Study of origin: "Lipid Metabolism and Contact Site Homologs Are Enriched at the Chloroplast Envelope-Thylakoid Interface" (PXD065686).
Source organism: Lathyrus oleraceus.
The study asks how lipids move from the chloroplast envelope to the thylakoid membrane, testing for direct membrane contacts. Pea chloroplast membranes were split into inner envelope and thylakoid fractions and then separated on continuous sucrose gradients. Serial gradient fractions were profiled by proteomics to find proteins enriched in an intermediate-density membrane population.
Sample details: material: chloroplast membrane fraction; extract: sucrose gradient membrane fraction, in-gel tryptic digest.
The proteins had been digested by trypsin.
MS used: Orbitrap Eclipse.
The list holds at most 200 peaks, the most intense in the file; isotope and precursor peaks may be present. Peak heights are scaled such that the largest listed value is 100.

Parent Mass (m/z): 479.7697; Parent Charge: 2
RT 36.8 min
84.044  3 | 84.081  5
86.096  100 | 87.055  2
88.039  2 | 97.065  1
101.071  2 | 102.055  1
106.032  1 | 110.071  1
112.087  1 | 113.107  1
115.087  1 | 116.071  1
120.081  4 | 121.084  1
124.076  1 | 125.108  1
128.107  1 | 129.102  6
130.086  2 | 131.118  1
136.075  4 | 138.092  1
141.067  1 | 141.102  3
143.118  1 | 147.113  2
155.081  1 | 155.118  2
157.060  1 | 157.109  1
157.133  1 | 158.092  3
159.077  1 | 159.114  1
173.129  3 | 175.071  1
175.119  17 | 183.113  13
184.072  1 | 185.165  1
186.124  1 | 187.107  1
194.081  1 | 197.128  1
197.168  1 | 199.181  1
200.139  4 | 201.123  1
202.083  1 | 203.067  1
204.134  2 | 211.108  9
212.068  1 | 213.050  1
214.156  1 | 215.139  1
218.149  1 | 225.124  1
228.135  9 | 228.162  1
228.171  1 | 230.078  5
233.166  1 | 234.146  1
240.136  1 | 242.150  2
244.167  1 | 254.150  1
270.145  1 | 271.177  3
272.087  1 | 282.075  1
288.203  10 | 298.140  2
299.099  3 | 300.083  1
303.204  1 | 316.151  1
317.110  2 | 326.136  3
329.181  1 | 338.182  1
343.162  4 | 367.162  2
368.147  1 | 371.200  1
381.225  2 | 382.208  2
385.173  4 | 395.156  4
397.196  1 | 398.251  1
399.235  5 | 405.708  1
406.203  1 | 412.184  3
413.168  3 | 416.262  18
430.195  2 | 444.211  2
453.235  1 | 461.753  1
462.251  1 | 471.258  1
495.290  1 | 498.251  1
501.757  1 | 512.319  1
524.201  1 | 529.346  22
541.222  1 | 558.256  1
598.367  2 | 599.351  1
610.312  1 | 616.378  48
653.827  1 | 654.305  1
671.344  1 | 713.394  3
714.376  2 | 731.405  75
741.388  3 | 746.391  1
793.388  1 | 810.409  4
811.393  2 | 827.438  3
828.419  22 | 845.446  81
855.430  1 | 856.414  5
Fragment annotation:
ion	m/z
imm. Q-NH3	84.044
imm. L/I	86.096
imm. N	87.055
imm. D	88.039
imm. Q	101.071
imm. R-NH3	112.087
y(1)-H2O+	157.109
y(1)-NH3+	158.092
internal-SL-CO	173.129
internal-DS-CO	175.071
y(1)+	175.119
internal-SL-H2O	183.113
a(2)+	200.139
internal-SL	201.123
internal-ND-CO	202.083
internal-DS	203.067
b(2)-NH3+	211.108
internal-LQ-CO	214.156
b(2)+	228.135
internal-ND	230.078
internal-LQ	242.150
y(2)-NH3+	271.177
y(2)+	288.203
internal-DSL-H2O	298.140
internal-NDS-H2O	299.099
internal-DSL	316.151
internal-NDS	317.110
b(3)-NH3+	326.136
internal-SLQ	329.181
b(3)+	343.162
y(3)-H2O+	398.251
y(3)-NH3+	399.235
b(4)-H2O+	412.184
b(4)-NH3+	413.168
y(3)+	416.262
b(4)+	430.195
internal-DSLQ	444.211
prec-NH3++	471.258
y(4)-NH3+	512.319
y(4)+	529.346
y(5)-H2O+	598.367
y(5)-NH3+	599.351
y(5)+	616.378
b(6)-NH3+	654.305
y(6)-H2O+	713.394
y(6)-NH3+	714.376
y(6)+	731.405
y(7)-H2O+	827.438
y(7)-NH3+	828.419
y(7)+	845.446
Proposed peptide: INDSLQLR
Estimated probability: 0.99
Could also be: none close
Molecular formula: C40H71N13O14
Calculated monoisotopic mass: 957.5243 Da
Mass error: +0.5 ppm
Intensity explained: 83%